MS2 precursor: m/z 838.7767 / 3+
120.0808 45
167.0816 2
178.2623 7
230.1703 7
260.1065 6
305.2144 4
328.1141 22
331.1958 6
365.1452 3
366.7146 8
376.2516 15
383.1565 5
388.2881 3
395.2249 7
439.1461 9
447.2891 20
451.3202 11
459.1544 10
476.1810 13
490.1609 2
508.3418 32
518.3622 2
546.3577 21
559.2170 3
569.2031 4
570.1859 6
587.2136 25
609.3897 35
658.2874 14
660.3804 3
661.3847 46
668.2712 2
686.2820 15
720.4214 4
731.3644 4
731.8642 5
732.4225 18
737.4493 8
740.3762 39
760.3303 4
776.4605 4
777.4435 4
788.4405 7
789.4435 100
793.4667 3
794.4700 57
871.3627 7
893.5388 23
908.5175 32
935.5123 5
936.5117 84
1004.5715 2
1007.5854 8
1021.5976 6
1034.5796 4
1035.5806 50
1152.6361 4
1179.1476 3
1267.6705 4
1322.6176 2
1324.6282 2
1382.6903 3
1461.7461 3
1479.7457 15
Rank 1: [+304.2071]-AAVDAGFVPN[+0.9840]DMQVGQTGK[+304.2071] - firm, 98%
Modified residues: a TMTpro tag on the N-terminus, deamidation on N10 and a TMTpro tag on K19
Calculated mass: 2513.3081 Da
Error: +0.1 ppm
Explained intensity: 85%
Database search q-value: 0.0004
Protein match: Electron transfer flavoprotein subunit alpha, mitochondrial (Etfa, Q99LC5)
Organism: Mus musculus
Observed mass: 2513.308 Da
Stretches of unproven order: none
Ions assigned:
451.3202: y1
508.3418: y2
609.3897: y3
737.4493: y4
794.4700: y5
893.5388: y6
1021.5976: y7
1152.6361: y8
1267.6705: y9
1382.6903: y10
1479.7457: y11
740.3762: y11^2
376.2516: b1
447.2891: b2
546.3577: b3
661.3847: b4
732.4225: b5
789.4435: b6
936.5117: b7
1035.5806: b8
720.4214: y4-17
776.4605: y5-18
777.4435: y5-17
1004.5715: y7-17
1461.7461: y11-18
731.3644: y11-18^2
731.8642: y11-17^2
518.3622: a3
908.5175: a7
1007.5854: a8
260.1065: MQ internal
328.1141: PN[+0.9840]D internal
459.1544: PN[+0.9840]DM internal
490.1609: N[+0.9840]DMQ internal
587.2136: PN[+0.9840]DMQ internal
686.2820: PN[+0.9840]DMQV internal
120.0808: imm(F)
305.2144: whole tag

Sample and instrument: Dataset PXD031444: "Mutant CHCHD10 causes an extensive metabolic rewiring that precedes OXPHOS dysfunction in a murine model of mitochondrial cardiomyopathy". Sampled organism(s): Mus musculus. Conditions of this sample: material: heart. Digestion was done with trypsin. Acquired on Orbitrap Fusion Lumos with HCD.